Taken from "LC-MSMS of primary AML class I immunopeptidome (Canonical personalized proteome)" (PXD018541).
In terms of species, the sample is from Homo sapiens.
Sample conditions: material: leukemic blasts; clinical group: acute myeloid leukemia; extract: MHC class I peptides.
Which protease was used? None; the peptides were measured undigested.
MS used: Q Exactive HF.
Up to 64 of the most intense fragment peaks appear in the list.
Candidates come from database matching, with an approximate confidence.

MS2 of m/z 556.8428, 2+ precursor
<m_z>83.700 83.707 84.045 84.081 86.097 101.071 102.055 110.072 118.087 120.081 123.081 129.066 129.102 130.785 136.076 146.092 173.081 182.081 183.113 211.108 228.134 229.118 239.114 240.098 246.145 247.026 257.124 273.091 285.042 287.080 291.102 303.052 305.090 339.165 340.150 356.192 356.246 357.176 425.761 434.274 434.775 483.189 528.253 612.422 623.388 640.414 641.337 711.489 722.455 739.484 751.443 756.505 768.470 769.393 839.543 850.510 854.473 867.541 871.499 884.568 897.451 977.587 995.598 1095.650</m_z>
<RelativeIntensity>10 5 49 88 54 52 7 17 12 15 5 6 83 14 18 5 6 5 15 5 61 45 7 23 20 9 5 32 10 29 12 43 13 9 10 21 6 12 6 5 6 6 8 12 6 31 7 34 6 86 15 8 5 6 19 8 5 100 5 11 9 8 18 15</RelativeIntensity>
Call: KIREIVQQV (0.99)
Elemental formula: C49H89N15O14; Calculated mass: 1111.6713 Da; Error: -0.3 ppm; Explained intensity: 60%; Organism: Homo sapiens; Measured neutral mass: 1111.671 Da; Residues the ladder does not order: K1-I2, R3-I5
Fragment ions:
84.045	imm. E-H2O
84.081	imm. K-NH3
86.097	imm. L/I
101.071	imm. Q
102.055	imm. E
118.087	y1
228.134	y2-H2O
229.118	y2-NH3
246.145	y2
356.192	y3-H2O
357.176	y3-NH3
425.761	b7-NH3 2+
434.274	b7 2+
612.422	a5
623.388	b5-NH3
640.414	b5
711.489	a6
722.455	b6-NH3
739.484	b6
839.543	a7
850.510	b7-NH3
854.473	y7-NH3
867.541	b7
871.499	y7
977.587	b8-H2O
995.598	b8